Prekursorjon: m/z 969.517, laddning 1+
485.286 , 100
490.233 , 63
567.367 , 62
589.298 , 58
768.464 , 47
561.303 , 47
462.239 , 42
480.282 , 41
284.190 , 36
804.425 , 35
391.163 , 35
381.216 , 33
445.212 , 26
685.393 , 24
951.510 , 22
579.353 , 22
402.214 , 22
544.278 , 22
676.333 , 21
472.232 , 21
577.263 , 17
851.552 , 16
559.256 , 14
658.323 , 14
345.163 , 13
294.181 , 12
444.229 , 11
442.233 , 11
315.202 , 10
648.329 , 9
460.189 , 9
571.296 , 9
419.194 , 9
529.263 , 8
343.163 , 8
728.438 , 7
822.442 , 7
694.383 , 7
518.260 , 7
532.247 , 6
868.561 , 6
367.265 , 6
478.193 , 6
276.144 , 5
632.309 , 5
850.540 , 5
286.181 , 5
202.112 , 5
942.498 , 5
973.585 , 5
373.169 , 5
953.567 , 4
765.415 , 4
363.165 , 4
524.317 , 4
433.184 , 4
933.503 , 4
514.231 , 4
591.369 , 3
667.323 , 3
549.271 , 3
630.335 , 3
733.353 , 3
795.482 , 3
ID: FGADVVSKF, confident
Mods: none
Monoisotopic mass: 968.4967 Da
Intensity explained: 49%
Bond coverage: 8 of 8
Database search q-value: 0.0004
Protein: Serine/threonine-protein phosphatase PP1-beta catalytic subunit (PPP1CB, P62140)
Residues the ladder does not order: none
Peak annotations:
485.286 , 100 (?)
490.233 , 63 (b5)
567.367 , 62 (?)
589.298 , 58 (b6)
768.464 , 47 (?)
561.303 , 47 (a6)
462.239 , 42 (a5)
480.282 , 41 (y4)
284.190 , 36 (?)
804.425 , 35 (b8)
391.163 , 35 (b4)
381.216 , 33 (y3)
445.212 , 26 (?)
685.393 , 24 (?)
951.510 , 22 (p-H2O)
579.353 , 22 (y5)
402.214 , 22 (?)
544.278 , 22 (?)
676.333 , 21 (b7)
472.232 , 21 (b5-H2O)
577.263 , 17 (?)
851.552 , 16 (?)
559.256 , 14 (?)
658.323 , 14 (b7-H2O)
345.163 , 13 (?)
294.181 , 12 (y2)
444.229 , 11 (?)
442.233 , 11 (?)
315.202 , 10 (internal-VSK)
648.329 , 9 (a7)
460.189 , 9 (?)
571.296 , 9 (b6-H2O)
419.194 , 9 (?)
529.263 , 8 (?)
343.163 , 8 (internal-GADV)
728.438 , 7 (?)
822.442 , 7 (y8)
694.383 , 7 (y6)
518.260 , 7 (?)
532.247 , 6 (?)
868.561 , 6 (?)
367.265 , 6 (?)
478.193 , 6 (?)
276.144 , 5 (?)
632.309 , 5 (?)
850.540 , 5 (?)
286.181 , 5 (internal-VVS)
202.112 , 5 (?)
942.498 , 5 (?)
973.585 , 5 (?)
373.169 , 5 (?)
953.567 , 4 (?)
765.415 , 4 (y7)
363.165 , 4 (a4)
524.317 , 4 (?)
433.184 , 4 (?)
933.503 , 4 (?)
514.231 , 4 (?)
591.369 , 3 (?)
667.323 , 3 (?)
549.271 , 3 (?)
630.335 , 3 (?)
733.353 , 3 (?)
795.482 , 3 (?)

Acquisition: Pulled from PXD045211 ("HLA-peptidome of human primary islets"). The sample is from Homo sapiens. Sample details: material: pancreatic islets; clinical group: non-diabetic donor; treatment: none (untreated); extract: HLA class I-bound peptides (W6/32 immunoprecipitation). Note that the peptides were measured with no protease digestion. The mass spectrometer was timsTOF SCP.